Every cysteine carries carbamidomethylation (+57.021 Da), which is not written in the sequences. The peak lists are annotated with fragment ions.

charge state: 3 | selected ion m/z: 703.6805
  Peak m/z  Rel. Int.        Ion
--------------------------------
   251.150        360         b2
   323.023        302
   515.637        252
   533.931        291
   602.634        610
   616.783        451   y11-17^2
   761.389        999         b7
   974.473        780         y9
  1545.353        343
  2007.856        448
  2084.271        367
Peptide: LHPNEGIVQM(+15.99)AGVEDNLEK
ID confidence: weak, 60%
Alternatives: none
Precursor neutral mass: 2108.020 Da

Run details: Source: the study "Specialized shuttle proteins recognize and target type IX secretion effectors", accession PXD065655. organism=Flavobacterium johnsoniae. Recorded for this sample: strain: CJ1827 (streptomycin-resistant derivative of ATCC 17061); material: cell lysate; medium: Casitone Yeast Extract (CYE); extract: anti-GFP co-immunoprecipitation after DSSO cross-linking. The proteins had been digested by trypsin. The mass spectrometer was Q Exactive Plus. Multiply charged fragments may be listed at their singly charged m/z, since the data were charge-deconvoluted.